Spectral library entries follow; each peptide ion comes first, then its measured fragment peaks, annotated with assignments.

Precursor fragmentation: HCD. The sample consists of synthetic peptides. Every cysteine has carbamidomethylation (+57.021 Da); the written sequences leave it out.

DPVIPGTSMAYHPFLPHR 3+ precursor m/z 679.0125
104.0525 8 immonium M
110.0714 37 immonium H
115.0866 8
120.0806 14 immonium F
129.1019 12
136.0759 19 immonium Y
147.1129 12
155.0815 10 int(PG)
169.1333 14 int(PV-CO)
175.1192 29 y1+
185.0914 18 a2+
197.1282 13 int(PV)
213.0870 61 b2+
226.1187 18
233.1292 7
235.1185 9 int(HP)
256.1304 11 int(PGT)
294.1461 11 b3-H2O+
312.1547 73 b3+
392.2035 8 y3-NH3+
398.2055 8
409.2290 31 y3+
527.2309 10
545.2439 10
685.4037 9
757.3723 12 b14++
766.4363 100 y6+
786.4536 8
805.4070 8
805.8974 22 y14++
817.3688 12
845.3594 17
903.4984 36 y7+
921.4766 9
983.4544 7
1066.5677 25 y8+
1130.6074 7
1131.5944 8
1137.5919 20 y9+
1355.6566 7 y11+
P(correct): 99%

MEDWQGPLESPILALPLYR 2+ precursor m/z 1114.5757
104.0524 11 immonium M
155.0808 9 int(GP)
159.0918 35 immonium W
175.1192 25 y1+
183.1495 20 int(PL-CO)
211.1438 22 int(PL)
233.0946 14 a2+
243.1157 7
245.0760 9 int(ED)
261.0908 26 b2+
266.1126 10
274.1186 22 int(DW-CO)
298.1176 9
302.1129 19 int(DW)
315.1431 9 int(WQ)
321.1552 7 y2-NH3+
324.2264 10 int(PIL)
338.1808 7 y2+
340.1861 10 int(PLE)
351.2031 10
376.1164 61 b3+
395.2648 10 int(PILA)
427.2177 9 int(PLES)
430.1705 7 int(DWQ)
482.2954 8
531.2924 24 y4-NH3+
534.1959 14
548.3193 87 y4+
562.1960 7 b4+
661.4018 29 y5+
732.4380 23 y6+
845.5247 25 y7+
1055.6588 68 y9+
1142.6938 82 y10+
1271.7446 30 y11+
1384.8213 9 y12+
1481.8752 57 y13+
1538.8942 100 y14+
1649.9147 11 y15-NH3+
1666.9575 8 y15+
P(correct): 99%

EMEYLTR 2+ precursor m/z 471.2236
130.0498 2
136.0758 43 immonium Y
158.0923 3 y1-NH3+
167.0815 82
175.1190 27 y1+
185.0920 32
195.0763 4
195.1297 2
215.0849 26
215.1357 3
233.0954 39 a2+
243.0797 26 b2-H2O+
247.1077 12
249.1595 4
259.1399 12 y2-NH3+
261.0904 10 b2+
265.1177 5 int(EY-CO)
275.1029 2 int(EY-H2O)
276.1665 70 y2+
276.6612 2 y4++
293.1130 6 int(EY)
310.1884 2
323.1717 2
328.1920 2
344.1279 4
371.2401 4 y3-H2O+
372.1224 20 b3-H2O+
372.2234 5 y3-NH3+
388.1868 2
389.2506 84 y3+
390.1332 2 b3+
489.1717 3
507.1915 2
534.3038 2 y4-H2O+
535.1847 2 b4-H2O+
535.2877 3 y4-NH3+
552.3139 100 y4+
663.3462 28 y5-H2O+
681.3568 100 y5+
812.3940 8 y6+
P(correct): 99%

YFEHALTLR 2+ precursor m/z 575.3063
110.0714 19 immonium H
120.0809 16 immonium F
136.0758 46 immonium Y
175.1190 18 y1+
209.1036 5 int(HA)
221.1033 6
249.0979 9 int(EH-H2O)
249.1236 3 int(FE-CO)
267.1085 12 int(EH)
277.1183 6 int(FE)
283.1441 86 a2+
288.2034 6 y2+
311.1390 32 b2+
320.1357 4 int(EHA-H2O)
338.1463 5 int(EHA)
355.7191 92 y6++
389.2509 20 y3+
402.7253 4
411.2354 33 y7-H2O++
414.1770 6 int(FEH)
420.2404 31 y7++
440.1811 5 b3+
442.1717 4
476.2574 5
493.7748 58 y8++
502.3349 44 y4+
549.2450 10 a4+
557.7885 5
566.3014 8 precursor-H2O++
566.7969 10 precursor-NH3++
573.3722 100 y5+
577.2402 11 b4+
620.2828 5 a5+
648.2757 10 b5+
710.4312 78 y6+
761.3600 4 b6+
821.4647 6 y7-H2O+
839.4740 83 y7+
844.3981 3 b7-H2O+
986.5423 13 y8+
P(correct): 99%

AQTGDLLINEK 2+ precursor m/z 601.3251
147.1129 8 y1+
155.0818 5
166.0494 10
172.1078 5 a2+
183.0764 45 b2-NH3+
200.1030 70 b2+
211.1436 5
258.1443 6 y2-H2O+
274.1028 7 int(TGD)
276.1555 8 y2+
284.1234 5 b3-NH3+
301.1507 9 b3+
367.1251 5
373.1702 10 y3-NH3+
385.1350 6
387.1868 6 int(TGDL)
390.1983 51 y3+
399.2271 5 int(GDLL)
438.1613 5
472.2758 5
482.2622 6
492.7713 5 y9-H2O++
498.2207 6
500.2720 16
503.2829 38 y4+
547.7952 10
551.2416 5
556.8015 13 y10-H2O++
575.2928 6
583.8065 16
592.3220 7 precursor-H2O++
613.3531 6
616.3665 28 y5+
729.4510 21 y6+
844.4792 11 y7+
901.4992 42 y8+
984.5375 5 y9-H2O+
985.5222 5 y9-NH3+
1002.5464 100 y9+
1113.5796 9 y10-NH3+
P(correct): 99%

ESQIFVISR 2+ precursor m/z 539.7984
120.0810 7 immonium F
126.0551 3
129.0660 4
157.1336 9
158.0926 3 y1-NH3+
171.0766 7
175.1191 17 y1+
181.0608 6
185.1287 4
189.0869 5 a2+
196.1446 4
197.1285 7
198.0875 6 int(SQ-H2O)
199.0714 8 b2-H2O+
214.1551 5
216.0979 10 int(SQ)
219.1492 5 int(FV-CO)
245.1244 10 y2-NH3+
247.1441 8 int(FV)
261.1598 5 int(IF)
262.1508 17 y2+
309.1193 38
327.1299 41 b3-H2O+
345.1405 7 b3+
358.2085 7 y3-NH3+
360.2284 5 int(IFV)
375.2350 30 y3+
377.1815 3
395.1922 5
407.2072 4
412.2194 7
422.7556 6 y7-H2O++
440.2135 7 b4-H2O+
474.3036 39 y4+
621.3719 100 y5+
734.4560 39 y6+
781.3331 11
845.4883 5 y7-NH3+
862.5145 8 y7+
894.4172 6
P(correct): 99%